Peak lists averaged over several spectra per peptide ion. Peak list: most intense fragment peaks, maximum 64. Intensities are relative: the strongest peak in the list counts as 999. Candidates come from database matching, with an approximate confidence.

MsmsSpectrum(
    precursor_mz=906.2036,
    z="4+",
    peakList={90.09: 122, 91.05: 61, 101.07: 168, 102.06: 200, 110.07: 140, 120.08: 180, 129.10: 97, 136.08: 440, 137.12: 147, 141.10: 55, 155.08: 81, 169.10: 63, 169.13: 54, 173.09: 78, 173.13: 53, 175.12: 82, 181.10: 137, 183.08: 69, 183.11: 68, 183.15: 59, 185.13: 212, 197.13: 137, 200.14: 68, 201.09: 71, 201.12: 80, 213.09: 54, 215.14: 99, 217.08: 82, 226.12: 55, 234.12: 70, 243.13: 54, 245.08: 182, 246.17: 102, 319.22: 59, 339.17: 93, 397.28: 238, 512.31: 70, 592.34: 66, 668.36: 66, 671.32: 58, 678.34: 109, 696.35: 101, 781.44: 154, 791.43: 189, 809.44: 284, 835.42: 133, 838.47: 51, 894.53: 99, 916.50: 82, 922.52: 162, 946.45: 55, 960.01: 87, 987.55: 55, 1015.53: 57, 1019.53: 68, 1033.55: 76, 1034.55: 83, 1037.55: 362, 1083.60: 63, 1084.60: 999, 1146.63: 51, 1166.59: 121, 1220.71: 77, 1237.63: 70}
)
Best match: EAIRESLLDEAQGADC(nem)LMVK(nem)PAGAYLDIVR(nem) - uncertain, 60%; else something unlisted - uncertain, 40%
Assigned peaks:
101.07 Q immonium
102.06 a1
136.08 Y immonium
173.09 a2
183.08 b2-H2O
201.09 b2
226.12 PAG internal
512.31 y3
668.36 b6-H2O
678.34 b12^2+
781.44 b7-H2O
894.53 b8-H2O
1084.60 y9-H2O

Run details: Organism: Escherichia coli. Fragmented by HCD.